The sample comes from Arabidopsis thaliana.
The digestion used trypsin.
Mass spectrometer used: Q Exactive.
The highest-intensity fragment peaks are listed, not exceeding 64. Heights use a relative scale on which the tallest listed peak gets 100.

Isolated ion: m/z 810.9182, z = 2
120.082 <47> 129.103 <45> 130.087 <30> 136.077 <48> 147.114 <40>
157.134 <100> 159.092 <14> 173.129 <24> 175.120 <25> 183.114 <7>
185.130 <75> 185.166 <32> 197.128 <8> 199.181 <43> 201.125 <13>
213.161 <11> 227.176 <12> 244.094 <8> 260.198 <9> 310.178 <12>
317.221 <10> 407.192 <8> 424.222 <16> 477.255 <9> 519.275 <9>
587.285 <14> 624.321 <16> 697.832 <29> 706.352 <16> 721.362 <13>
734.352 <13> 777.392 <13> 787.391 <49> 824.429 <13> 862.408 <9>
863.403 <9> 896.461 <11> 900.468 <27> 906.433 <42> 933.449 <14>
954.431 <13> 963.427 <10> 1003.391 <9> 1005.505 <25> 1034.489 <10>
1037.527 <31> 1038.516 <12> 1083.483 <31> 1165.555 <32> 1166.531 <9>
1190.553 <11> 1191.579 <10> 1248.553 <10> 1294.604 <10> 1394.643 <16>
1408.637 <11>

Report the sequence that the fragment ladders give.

Precursor neutral mass is 1619.822 Da (m/z 810.9182, charge state 2+).

y series, C-terminal residue first, counted from water plus a proton (19.018):
y1 147.114: +128.096 = K
y2 260.198: +113.084 = L/I
y3 317.221: +57.023 = G
y4 477.255: +160.034 = C(+57.02)
y5 624.321: +147.066 = F
y6 787.391: +163.070 = Y
y7 900.468: +113.077 = L/I
y8 1037.527: +137.059 = H
y ion 1394.643: +357.116 = a gap (residues unknown)
From the last y ion to the intact peptide (MH+): 226.19 = a gap consistent with L/I + L/I

b ions: N-terminus first, starting mass one proton (1.007):
b2 227.176: +226.169 = a gap consistent with L/I + L/I
b ion 721.362: +494.186 = a gap (residues unknown)

These steps get as far as [226.169 Da][357.116 Da]HLYFC[+57.0215]GLK, leaving the gaps open. L is written for L/I.

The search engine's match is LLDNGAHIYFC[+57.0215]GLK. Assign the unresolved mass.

226.169 Da is LL, whose residues add up to 226.168.
357.116 Da is DNGA, whose residues add up to 357.128.
The peptide's calculated mass is 1619.813 Da.

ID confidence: near certain
Fragment annotation: 120.082 F immonium; 129.103 y1-H2O; 130.087 y1-NH3; 136.077 Y immonium; 147.114 y1; 199.181 a2; 227.176 b2; 260.198 y2; 317.221 y3; 424.222 int IYF; 477.255 y4; 519.275 y8^2; 624.321 y5; 697.832 y12^2; 721.362 b7; 787.391 y6; 900.468 y7; 1037.527 y8; 1394.643 y12